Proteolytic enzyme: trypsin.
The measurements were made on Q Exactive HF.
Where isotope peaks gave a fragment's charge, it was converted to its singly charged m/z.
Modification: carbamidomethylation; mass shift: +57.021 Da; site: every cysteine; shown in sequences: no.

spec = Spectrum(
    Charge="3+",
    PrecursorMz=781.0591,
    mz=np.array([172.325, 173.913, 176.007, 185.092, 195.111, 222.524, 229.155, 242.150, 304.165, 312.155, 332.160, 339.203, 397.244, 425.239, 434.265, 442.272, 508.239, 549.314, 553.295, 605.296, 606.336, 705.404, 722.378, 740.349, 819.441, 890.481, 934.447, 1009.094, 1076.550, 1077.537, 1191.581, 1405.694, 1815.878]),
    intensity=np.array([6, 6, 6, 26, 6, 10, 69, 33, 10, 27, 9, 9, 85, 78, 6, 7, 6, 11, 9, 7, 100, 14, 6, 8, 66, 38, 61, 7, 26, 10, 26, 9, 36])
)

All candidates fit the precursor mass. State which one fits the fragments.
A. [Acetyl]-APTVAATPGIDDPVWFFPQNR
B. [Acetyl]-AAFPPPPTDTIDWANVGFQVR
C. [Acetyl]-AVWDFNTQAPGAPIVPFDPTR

B
Matched ions (b and y): 2 for A, 11 for B and 0 for C.

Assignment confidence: firm
Peak labels:
185.092	b2
195.111	int. PP
304.165	a3
332.160	b3
508.239	int. PPPTD
549.314	y4
605.296	b6-H2O
606.336	y5
705.404	y6
819.441	y7
890.481	y8
1076.550	y9
1191.581	y10
1405.694	y12
1815.878	y16